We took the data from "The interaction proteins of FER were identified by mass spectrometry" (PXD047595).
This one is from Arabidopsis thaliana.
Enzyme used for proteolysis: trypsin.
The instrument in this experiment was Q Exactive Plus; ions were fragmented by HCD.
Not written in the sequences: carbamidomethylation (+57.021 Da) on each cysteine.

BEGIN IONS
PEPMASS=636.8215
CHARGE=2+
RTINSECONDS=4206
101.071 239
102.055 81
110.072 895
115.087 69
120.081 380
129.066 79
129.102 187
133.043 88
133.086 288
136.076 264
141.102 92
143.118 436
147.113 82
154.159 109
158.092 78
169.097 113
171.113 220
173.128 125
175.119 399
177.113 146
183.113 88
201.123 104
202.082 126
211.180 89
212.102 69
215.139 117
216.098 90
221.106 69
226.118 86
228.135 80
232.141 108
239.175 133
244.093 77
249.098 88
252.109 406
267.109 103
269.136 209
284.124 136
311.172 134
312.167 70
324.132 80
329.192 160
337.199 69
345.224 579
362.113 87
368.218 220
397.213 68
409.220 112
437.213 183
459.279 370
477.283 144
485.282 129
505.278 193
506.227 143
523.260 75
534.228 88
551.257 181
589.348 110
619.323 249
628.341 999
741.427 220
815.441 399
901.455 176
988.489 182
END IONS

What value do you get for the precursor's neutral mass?
1271.628 Da. Working: subtract the proton mass 1.00728 from the m/z, then multiply by 2.

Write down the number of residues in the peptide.
Length: 12 residues.

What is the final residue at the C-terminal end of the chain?
The residue is arginine (R).

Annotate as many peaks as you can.
175.119 [y1 +R]; 232.141 [y2 +G]; 345.224 [y3 +I]; 628.341 [y6 +PAD]; 741.427 [y7 +L]; 901.455 [y8 +C]; 988.489 [y9 +S]; 171.113 [b2 +GL]; 158.092 [y1-NH3]; 143.118 [a2]; 284.124 [internal PAD]; 362.113 [internal NSC]; 133.043 [immonium C(cam)]

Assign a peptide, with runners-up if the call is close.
{"GLNSCLPADIGR": "very high"}

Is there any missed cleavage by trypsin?
No site was missed.

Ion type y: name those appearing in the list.
y1, y2, y3, y6, y7, y8 and y9.

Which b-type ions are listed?
b2.

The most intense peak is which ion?
The identity of the m/z 628.341 peak is y6: the last 6 residues (PADIGR), charge 1+.